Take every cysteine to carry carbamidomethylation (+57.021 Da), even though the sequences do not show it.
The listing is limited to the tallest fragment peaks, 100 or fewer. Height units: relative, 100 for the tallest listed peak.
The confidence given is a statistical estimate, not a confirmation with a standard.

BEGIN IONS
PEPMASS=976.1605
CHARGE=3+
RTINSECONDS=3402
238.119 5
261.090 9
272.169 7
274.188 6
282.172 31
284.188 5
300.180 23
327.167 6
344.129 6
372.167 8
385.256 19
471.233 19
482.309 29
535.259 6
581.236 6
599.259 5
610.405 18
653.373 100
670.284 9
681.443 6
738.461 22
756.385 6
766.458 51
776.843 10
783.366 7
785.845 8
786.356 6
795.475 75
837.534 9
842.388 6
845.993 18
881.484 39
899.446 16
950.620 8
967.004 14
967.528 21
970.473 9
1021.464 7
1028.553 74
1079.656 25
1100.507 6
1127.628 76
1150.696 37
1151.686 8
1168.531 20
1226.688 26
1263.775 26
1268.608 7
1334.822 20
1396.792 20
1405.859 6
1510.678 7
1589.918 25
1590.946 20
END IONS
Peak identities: {"y3 +PIR": 385.256, "y6 +PGN": 653.373, "y7 +L": 766.458, "y8 +D": 881.484, "y9 +F": 1028.553, "y10 +V": 1127.628, "y11 +V": 1226.688, "y13 +GL": 1396.792, "b3 +YAH": 372.167, "b4 +V": 471.233, "b8": 899.446, "b9 +A": 970.473, "b11-NH3²⁺": 599.259, "b15-NH3²⁺": 785.845, "b16-NH3²⁺": 842.388}
Sequences that fit:
- YAHVTNNVAEDNTTGLVVFDLPGNPIR [high]
Elemental formula: C129H200N36O42 | Explained intensity: 45% | Cleavages seen: 12 of 26 | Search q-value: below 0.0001 | Protein's organism: Myxococcus xanthus
Probably co-isolated: EMTPSAALAEIVGAKPLPR (2+), giving b2 261.090, y4 482.309, y5 610.405, y6 681.443, y7 738.461, y8 837.534, y9 950.620, y10 1079.656, y11 1150.696, y12 1263.775, y13 1334.822, y14 1405.859

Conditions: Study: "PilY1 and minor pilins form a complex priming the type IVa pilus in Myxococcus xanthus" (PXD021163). The sample was prepared from Myxococcus xanthus DK 1622. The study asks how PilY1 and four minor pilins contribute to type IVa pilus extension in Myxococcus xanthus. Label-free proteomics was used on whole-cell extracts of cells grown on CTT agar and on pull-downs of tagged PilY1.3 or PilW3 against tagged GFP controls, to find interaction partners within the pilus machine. Conditions of this sample: strain: DK1622 derivative. Protease used: trypsin. Source instrument: Q Exactive.